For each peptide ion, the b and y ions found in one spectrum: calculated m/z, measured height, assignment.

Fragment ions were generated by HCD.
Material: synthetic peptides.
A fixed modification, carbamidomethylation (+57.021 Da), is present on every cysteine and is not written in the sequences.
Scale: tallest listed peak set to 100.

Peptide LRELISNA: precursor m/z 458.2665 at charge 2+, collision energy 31
```
Masse 204.098 Int. 16.0 = y2
Masse 256.663 Int. 2.0 = b4++
Masse 270.192 Int. 5.0 = b2
Masse 291.130 Int. 8.0 = y3
Masse 356.721 Int. 6.0 = b6++
Masse 399.235 Int. 14.0 = b3
Masse 512.319 Int. 100.0 = b4
Masse 625.403 Int. 69.0 = b5
Masse 712.435 Int. 38.0 = b6
Masse 802.442 Int. 2.0 = y7
Masse 826.478 Int. 19.0 = b7
```

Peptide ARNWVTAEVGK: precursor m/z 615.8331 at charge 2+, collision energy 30
```
Masse 147.113 Int. 21.9 = y1
Masse 204.134 Int. 75.0 = y2
Masse 303.203 Int. 37.5 = y3
Masse 400.214 Int. 6.2 = b7++
Masse 432.245 Int. 9.4 = y4
Masse 464.735 Int. 12.5 = b8++
Masse 503.282 Int. 6.2 = y5
Masse 528.268 Int. 3.1 = b4
Masse 604.330 Int. 12.5 = y6
Masse 627.336 Int. 18.8 = b5
Masse 703.398 Int. 3.1 = y7
Masse 728.384 Int. 12.5 = b6
Masse 799.421 Int. 21.9 = b7
Masse 889.478 Int. 3.1 = y8
Masse 928.464 Int. 100.0 = b8
Masse 1003.521 Int. 6.2 = y9
Masse 1027.532 Int. 43.8 = b9
Masse 1084.553 Int. 25.0 = b10
```

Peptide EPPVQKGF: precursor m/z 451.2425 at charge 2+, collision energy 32
```
Masse 166.086 Int. 31.0 = y1
Masse 223.108 Int. 10.7 = y2
Masse 227.103 Int. 7.1 = b2
Masse 240.134 Int. 40.5 = y4++
Masse 338.195 Int. 59.5 = y6++
Masse 351.203 Int. 83.3 = y3
Masse 386.721 Int. 19.0 = y7++
Masse 479.261 Int. 45.2 = y4
Masse 578.330 Int. 25.0 = y5
Masse 675.382 Int. 100.0 = y6
```

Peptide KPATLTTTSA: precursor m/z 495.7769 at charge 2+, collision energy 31
```
Masse 177.087 Int. 100.0 = y2
Masse 226.155 Int. 3.0 = b2
Masse 278.135 Int. 7.0 = y3
Masse 297.192 Int. 4.0 = b3
Masse 306.689 Int. 4.0 = b6++
Masse 379.182 Int. 3.0 = y4
Masse 398.240 Int. 7.0 = b4
Masse 407.737 Int. 4.0 = b8++
Masse 451.253 Int. 8.0 = b9++
Masse 511.324 Int. 20.0 = b5
Masse 612.372 Int. 25.0 = b6
Masse 713.419 Int. 33.0 = b7
Masse 814.467 Int. 56.0 = b8
Masse 901.499 Int. 9.0 = b9
```

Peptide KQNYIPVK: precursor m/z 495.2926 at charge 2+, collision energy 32
```
Masse 147.113 Int. 52.0 = y1
Masse 246.181 Int. 13.0 = y2
Masse 257.161 Int. 4.0 = b2
Masse 324.179 Int. 6.0 = b5++
Masse 343.234 Int. 100.0 = y3
Masse 371.204 Int. 3.0 = b3
Masse 372.706 Int. 3.0 = b6++
Masse 422.240 Int. 3.0 = b7++
Masse 456.318 Int. 9.0 = y4
Masse 534.267 Int. 19.0 = b4
Masse 647.351 Int. 63.0 = b5
Masse 733.424 Int. 27.0 = y6
Masse 744.404 Int. 4.0 = b6
Masse 843.472 Int. 18.0 = b7
Masse 861.483 Int. 26.0 = y7
```

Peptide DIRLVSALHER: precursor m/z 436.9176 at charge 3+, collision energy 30
```
Masse 175.119 Int. 20.0 = y1
Masse 221.114 Int. 54.0 = y3++
Masse 229.118 Int. 3.0 = b2
Masse 249.655 Int. 2.0 = b4++
Masse 277.656 Int. 22.0 = y4++
Masse 304.162 Int. 29.0 = y2
Masse 313.174 Int. 7.0 = y5++
Masse 342.706 Int. 3.0 = b6++
Masse 356.690 Int. 12.0 = y6++
Masse 385.219 Int. 13.0 = b3
Masse 441.220 Int. 100.0 = y3
Masse 498.303 Int. 23.0 = b4
Masse 503.296 Int. 4.0 = b9++
Masse 540.817 Int. 9.0 = y9++
Masse 554.305 Int. 34.0 = y4
Masse 597.372 Int. 14.0 = b5
Masse 625.342 Int. 14.0 = y5
Masse 684.404 Int. 21.0 = b6
Masse 712.374 Int. 27.0 = y6
Masse 755.441 Int. 50.0 = b7
Masse 811.442 Int. 3.0 = y7
Masse 868.525 Int. 18.0 = b8
```

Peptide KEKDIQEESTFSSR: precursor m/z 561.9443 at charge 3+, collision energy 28
```
Masse 175.119 Int. 3.2 = y1
Masse 262.151 Int. 6.5 = y2
Masse 299.153 Int. 6.5 = y5++
Masse 342.669 Int. 3.2 = y6++
Masse 349.183 Int. 38.7 = y3
Masse 371.708 Int. 12.9 = b6++
Masse 436.230 Int. 19.4 = b7++
Masse 496.251 Int. 61.3 = y4
Masse 500.751 Int. 32.3 = b8++
Masse 535.741 Int. 12.9 = y9++
Masse 544.267 Int. 32.3 = b9++
Masse 594.791 Int. 9.7 = b10++
Masse 597.299 Int. 54.8 = y5
Masse 614.351 Int. 12.9 = b5
Masse 684.331 Int. 100.0 = y6
Masse 713.844 Int. 9.7 = y12++
Masse 742.409 Int. 12.9 = b6
Masse 778.365 Int. 22.6 = y13++
Masse 813.374 Int. 45.2 = y7
Masse 871.452 Int. 9.7 = b7
Masse 942.416 Int. 38.7 = y8
Masse 1000.495 Int. 6.5 = b8
```

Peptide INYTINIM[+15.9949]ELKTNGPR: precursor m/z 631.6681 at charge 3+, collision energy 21
```
Masse 228.134 Int. 41.0 = b2
Masse 391.198 Int. 9.0 = b3
Masse 492.245 Int. 3.0 = b4
Masse 531.274 Int. 3.0 = y9++
Masse 544.284 Int. 1.0 = y5
Masse 587.816 Int. 4.0 = y10++
Masse 605.329 Int. 1.0 = b5
Masse 644.838 Int. 23.0 = y11++
Masse 701.380 Int. 34.0 = y12++
Masse 751.903 Int. 47.0 = y13++
Masse 833.435 Int. 100.0 = y14++
Masse 890.457 Int. 32.0 = y15++
```

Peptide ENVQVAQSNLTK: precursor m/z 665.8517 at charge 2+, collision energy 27
```
Masse 147.113 Int. 5.0 = y1
Masse 244.093 Int. 38.0 = b2
Masse 248.160 Int. 11.0 = y2
Masse 343.161 Int. 18.0 = b3
Masse 361.245 Int. 4.0 = y3
Masse 471.220 Int. 13.0 = b4
Masse 475.287 Int. 6.0 = y4
Masse 494.775 Int. 6.0 = y9++
Masse 544.309 Int. 7.0 = y10++
Masse 562.320 Int. 20.0 = y5
Masse 570.288 Int. 11.0 = b5
Masse 641.325 Int. 3.0 = b6
Masse 690.378 Int. 23.0 = y6
Masse 761.415 Int. 100.0 = y7
Masse 860.484 Int. 58.0 = y8
Masse 988.542 Int. 38.0 = y9
Masse 1083.543 Int. 1.0 = b10
Masse 1087.611 Int. 12.0 = y10
```

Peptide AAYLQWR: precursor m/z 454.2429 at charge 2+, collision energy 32
```
Masse 143.081 Int. 25.0 = b2
Masse 175.119 Int. 24.0 = y1
Masse 301.674 Int. 2.0 = y4++
Masse 306.145 Int. 15.0 = b3
Masse 361.198 Int. 25.0 = y2
Masse 383.206 Int. 2.0 = y5++
Masse 419.229 Int. 2.0 = b4
Masse 489.257 Int. 91.0 = y3
Masse 602.341 Int. 100.0 = y4
Masse 765.404 Int. 87.0 = y5
Masse 836.441 Int. 15.0 = y6
```